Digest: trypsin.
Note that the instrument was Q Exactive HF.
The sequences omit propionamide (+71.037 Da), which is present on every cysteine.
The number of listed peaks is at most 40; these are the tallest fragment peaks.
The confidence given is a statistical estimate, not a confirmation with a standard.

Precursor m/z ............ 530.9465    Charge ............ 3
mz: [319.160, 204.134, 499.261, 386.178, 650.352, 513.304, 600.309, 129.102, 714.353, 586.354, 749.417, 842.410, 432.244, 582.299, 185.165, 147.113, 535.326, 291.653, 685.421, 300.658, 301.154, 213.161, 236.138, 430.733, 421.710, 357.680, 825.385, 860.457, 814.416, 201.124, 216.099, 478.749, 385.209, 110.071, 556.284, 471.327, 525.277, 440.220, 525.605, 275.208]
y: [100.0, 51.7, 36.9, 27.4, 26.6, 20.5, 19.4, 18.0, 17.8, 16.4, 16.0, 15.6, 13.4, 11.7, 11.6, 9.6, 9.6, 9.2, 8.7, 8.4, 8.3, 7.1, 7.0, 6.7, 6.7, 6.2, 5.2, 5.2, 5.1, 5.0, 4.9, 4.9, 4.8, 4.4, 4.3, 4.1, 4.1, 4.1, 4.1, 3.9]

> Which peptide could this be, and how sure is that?
RNDITNQVDLM(+15.99)KK (99%)

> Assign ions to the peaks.
mz,ion
499.261,b4
386.178,b3
650.352,y5
600.309,b5
129.102,y1-H2O
714.353,b6
586.354,y5-CH4SO
749.417,y6
842.410,b7
582.299,b5-H2O
147.113,y1
535.326,y4
291.653,b5-H2O++
685.421,y6-CH4SO
300.658,b5++
430.733,y7-NH3++
421.710,b7++
357.680,b6++
825.385,b7-NH3
860.457,y7-NH3
814.416,a7
216.099,int TN
471.327,y4-CH4SO
275.208,y2

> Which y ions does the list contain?
y1, y2, y4, y5 and y6.

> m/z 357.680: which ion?
The identity of the m/z 357.680 peak is b6++: the first 6 residues (RNDITN), charge 2+.

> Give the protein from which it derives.
2-Hydroxyacid oxidase 2 (HAO2, Q3ZBW2), residues 166 to 178.